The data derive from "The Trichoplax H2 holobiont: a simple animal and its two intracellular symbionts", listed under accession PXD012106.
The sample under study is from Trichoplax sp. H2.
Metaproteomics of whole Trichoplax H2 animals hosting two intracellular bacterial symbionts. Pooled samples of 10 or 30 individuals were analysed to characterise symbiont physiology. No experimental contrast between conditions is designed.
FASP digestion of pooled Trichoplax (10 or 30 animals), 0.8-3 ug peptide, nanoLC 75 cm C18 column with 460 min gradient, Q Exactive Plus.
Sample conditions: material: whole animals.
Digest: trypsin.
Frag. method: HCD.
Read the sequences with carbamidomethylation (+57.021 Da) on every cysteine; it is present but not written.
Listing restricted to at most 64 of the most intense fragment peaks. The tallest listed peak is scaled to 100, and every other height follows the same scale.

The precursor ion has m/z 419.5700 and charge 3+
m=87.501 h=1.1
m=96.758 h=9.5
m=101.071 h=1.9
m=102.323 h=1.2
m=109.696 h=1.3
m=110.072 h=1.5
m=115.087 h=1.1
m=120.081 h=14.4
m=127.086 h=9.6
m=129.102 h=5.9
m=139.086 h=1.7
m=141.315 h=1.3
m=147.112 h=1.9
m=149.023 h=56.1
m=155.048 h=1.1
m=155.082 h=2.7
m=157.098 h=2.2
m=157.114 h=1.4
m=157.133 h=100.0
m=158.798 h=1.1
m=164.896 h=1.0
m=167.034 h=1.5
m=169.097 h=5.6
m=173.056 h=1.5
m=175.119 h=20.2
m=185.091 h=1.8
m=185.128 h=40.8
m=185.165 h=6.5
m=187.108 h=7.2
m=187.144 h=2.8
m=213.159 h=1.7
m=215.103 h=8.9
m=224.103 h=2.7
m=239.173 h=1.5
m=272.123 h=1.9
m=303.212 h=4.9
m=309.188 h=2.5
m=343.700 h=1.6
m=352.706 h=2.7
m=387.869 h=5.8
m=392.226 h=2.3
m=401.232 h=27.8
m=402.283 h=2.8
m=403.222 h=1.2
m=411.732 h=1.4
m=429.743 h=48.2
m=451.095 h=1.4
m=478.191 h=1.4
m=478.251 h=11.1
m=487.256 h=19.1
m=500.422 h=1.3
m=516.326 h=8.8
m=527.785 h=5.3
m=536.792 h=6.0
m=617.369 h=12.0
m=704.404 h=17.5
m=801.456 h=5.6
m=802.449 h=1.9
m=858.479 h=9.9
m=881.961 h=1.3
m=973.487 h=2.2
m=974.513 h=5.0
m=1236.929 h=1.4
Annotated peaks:
* 175.119 = y1 +R
* 303.212 = y2 +K
* 402.283 = y3 +V
* 516.326 = y4 +N
* 617.369 = y5 +T
* 309.188 = y5++
* 704.404 = y6 +S
* 352.706 = y6++
* 801.456 = y7 +P
* 401.232 = y7++
* 858.479 = y8 +G
* 429.743 = y8++
* 487.256 = y9++ +D
* 536.792 = y10++ +V
* 185.128 = b2 +AL
* 343.700 = y6-H2O++
* 392.226 = y7-H2O++
* 478.251 = y9-H2O++
* 527.785 = y10-H2O++
* 157.133 = a2
* 127.086 = internal GP-CO
* 155.082 = internal GP
* 157.098 = internal PS-CO
* 173.056 = internal DG
* 185.091 = internal PS
* 185.165 = internal LV-CO
* 187.108 = internal VD-CO
* 213.159 = internal LV
* 215.103 = internal VD
* 272.123 = internal VDG
Interpretation: ALVDGPSTNVKR
ID confidence: near certain
Close rivals: n/a
Molecular formula: C53H93N17O18 | Theoretical neutral mass: 1255.6884 Da | Matched intensity: 74%